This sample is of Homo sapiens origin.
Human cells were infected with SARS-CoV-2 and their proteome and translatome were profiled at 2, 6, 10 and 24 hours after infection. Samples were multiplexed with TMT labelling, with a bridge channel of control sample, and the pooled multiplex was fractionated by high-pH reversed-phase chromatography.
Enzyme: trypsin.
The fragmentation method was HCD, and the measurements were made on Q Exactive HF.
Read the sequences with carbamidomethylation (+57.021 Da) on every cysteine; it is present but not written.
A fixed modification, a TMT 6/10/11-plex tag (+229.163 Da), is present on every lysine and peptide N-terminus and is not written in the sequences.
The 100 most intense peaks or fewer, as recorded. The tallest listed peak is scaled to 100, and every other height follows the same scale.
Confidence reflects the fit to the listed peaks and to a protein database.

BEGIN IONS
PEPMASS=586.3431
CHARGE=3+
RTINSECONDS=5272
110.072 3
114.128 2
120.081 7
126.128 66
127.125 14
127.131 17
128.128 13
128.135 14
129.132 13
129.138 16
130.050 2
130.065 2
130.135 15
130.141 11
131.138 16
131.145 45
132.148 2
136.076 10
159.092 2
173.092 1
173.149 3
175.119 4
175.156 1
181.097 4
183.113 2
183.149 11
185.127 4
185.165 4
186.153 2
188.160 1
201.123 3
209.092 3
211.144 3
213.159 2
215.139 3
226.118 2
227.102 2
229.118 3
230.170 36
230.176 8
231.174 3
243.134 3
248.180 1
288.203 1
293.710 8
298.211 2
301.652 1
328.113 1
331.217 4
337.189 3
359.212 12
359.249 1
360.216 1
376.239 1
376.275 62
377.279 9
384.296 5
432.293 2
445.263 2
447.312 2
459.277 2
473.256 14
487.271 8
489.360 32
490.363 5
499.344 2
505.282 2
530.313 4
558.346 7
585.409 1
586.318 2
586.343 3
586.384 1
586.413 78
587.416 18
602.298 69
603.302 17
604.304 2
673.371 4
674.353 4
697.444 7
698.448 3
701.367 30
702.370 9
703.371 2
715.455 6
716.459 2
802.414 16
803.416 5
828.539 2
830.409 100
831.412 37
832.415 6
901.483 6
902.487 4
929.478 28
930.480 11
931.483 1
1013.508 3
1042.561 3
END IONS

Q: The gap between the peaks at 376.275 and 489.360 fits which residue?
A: The interval measures 113.085 and matches leucine or isoleucine (L/I), residue mass 113.084.

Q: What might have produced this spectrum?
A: EQDVEVLEPLK (0.99)

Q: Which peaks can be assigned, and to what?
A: [(126.128, "reporter ion"), (127.125, "reporter ion"), (127.131, "reporter ion"), (128.128, "reporter ion"), (128.135, "reporter ion"), (129.132, "reporter ion"), (129.138, "reporter ion"), (130.135, "reporter ion"), (130.141, "reporter ion"), (131.138, "reporter ion"), (131.145, "reporter ion"), (132.148, "reporter ion iso1"), (183.149, "internal PL-28"), (185.165, "internal VL-28"), (201.123, "internal VE-28"), (209.092, "internal EP-18"), (211.144, "internal PL"), (213.159, "internal VL"), (215.139, "internal LE-28"), (227.102, "internal EP"), (229.118, "internal VE"), (230.170, "whole tag"), (231.174, "whole tag iso1"), (243.134, "internal LE"), (293.710, "y3^2+"), (331.217, "a1"), (359.212, "b1"), (359.249, "y1-17"), (360.216, "b1 iso1"), (376.275, "y1"), (377.279, "y1 iso1"), (459.277, "a2"), (487.271, "b2"), (489.360, "y2"), (490.363, "y2 iso1"), (586.343, "p^3+"), (602.298, "b3"), (603.302, "b3 iso1"), (604.304, "b3 iso2"), (673.371, "a4"), (697.444, "y4-18"), (698.448, "y4-18 iso1"), (701.367, "b4"), (702.370, "b4 iso1"), (703.371, "b4 iso2"), (715.455, "y4"), (716.459, "y4 iso1"), (802.414, "a5"), (803.416, "a5 iso1"), (828.539, "y5"), (830.409, "b5"), (831.412, "b5 iso1"), (832.415, "b5 iso2"), (901.483, "a6"), (902.487, "a6 iso1"), (929.478, "b6"), (930.480, "b6 iso1"), (931.483, "b6 iso2"), (1042.561, "b7")]

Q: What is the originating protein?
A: Nucleosome-remodeling factor subunit BPTF (BPTF, Q12830), residues 1449 to 1459.